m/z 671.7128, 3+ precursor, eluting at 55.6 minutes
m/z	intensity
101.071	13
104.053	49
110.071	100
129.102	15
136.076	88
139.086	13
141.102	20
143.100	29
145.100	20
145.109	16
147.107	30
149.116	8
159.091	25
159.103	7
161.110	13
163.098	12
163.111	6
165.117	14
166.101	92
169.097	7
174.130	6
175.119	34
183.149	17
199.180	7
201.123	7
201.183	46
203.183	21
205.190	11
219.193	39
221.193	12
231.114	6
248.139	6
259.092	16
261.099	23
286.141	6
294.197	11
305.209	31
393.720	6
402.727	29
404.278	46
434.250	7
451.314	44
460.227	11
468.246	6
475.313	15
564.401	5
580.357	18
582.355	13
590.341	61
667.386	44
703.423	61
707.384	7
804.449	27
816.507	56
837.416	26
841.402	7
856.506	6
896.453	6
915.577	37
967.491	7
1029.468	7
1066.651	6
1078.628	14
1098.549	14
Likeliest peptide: [iTRAQ8plex]-VADLLVYMHSK[iTRAQ8plex]E, firm
Modified residues: an iTRAQ 8-plex tag on the N-terminus and an iTRAQ 8-plex tag on K11; Elemental formula: C77[13C]14H149N21[15N]2O25S; Mass error: -3.0 ppm; Share of listed intensity explained: 48%; Source protein: glyceraldehyde-3-phosphate dehydrogenase (phosphorylating) (Q8AY85); Location: 193-204; Protein's organism: Ctenopharyngodon idella; Measured neutral mass: 2012.117 Da; Stretches of unproven order: K11-E12
Identified fragments:
101.071	13	?
104.053	49	immonium M
110.071	100	immonium H
129.102	15	?
136.076	88	immonium Y
139.086	13	?
141.102	20	?
143.100	29	?
145.100	20	?
145.109	16	?
147.107	30	?
149.116	8	?
159.091	25	?
159.103	7	?
161.110	13	?
163.098	12	?
163.111	6	?
165.117	14	?
166.101	92	?
169.097	7	?
174.130	6	?
175.119	34	?
183.149	17	?
199.180	7	?
201.123	7	?
201.183	46	?
203.183	21	?
205.190	11	?
219.193	39	?
221.193	12	?
231.114	6	?
248.139	6	?
259.092	16	?
261.099	23	?
286.141	6	?
294.197	11	?
305.209	31	whole tag
393.720	6	y4-H2O++
402.727	29	y4++
404.278	46	b1+
434.250	7	?
451.314	44	?
460.227	11	?
468.246	6	y5++
475.313	15	b2+
564.401	5	?
580.357	18	y2+
582.355	13	?
590.341	61	b3+
667.386	44	y3+
703.423	61	b4+
707.384	7	?
804.449	27	y4+
816.507	56	b5+
837.416	26	?
841.402	7	?
856.506	6	?
896.453	6	?
915.577	37	b6+
967.491	7	?
1029.468	7	?
1066.651	6	?
1078.628	14	b7+
1098.549	14	y6+

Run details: The protein sample was treated with trypsin for digestion. Acquired on Q Exactive.